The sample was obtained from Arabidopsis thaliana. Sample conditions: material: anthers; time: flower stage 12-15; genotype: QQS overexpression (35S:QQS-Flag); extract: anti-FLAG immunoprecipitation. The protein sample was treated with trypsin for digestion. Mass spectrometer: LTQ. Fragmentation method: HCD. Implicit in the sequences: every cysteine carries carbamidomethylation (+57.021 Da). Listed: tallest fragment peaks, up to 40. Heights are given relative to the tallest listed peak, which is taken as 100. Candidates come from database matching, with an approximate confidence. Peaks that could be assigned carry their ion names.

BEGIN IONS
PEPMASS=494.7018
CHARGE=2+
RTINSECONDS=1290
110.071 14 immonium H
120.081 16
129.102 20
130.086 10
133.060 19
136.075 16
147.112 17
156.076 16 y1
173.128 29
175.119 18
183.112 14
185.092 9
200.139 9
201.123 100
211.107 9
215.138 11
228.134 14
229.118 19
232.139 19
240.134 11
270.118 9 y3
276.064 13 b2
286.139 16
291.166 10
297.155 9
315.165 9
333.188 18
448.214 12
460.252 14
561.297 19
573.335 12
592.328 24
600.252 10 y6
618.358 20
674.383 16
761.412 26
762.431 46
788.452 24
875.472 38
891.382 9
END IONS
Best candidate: DCLSGWGGH
ID confidence: likely
Neutral mass: 987.389 Da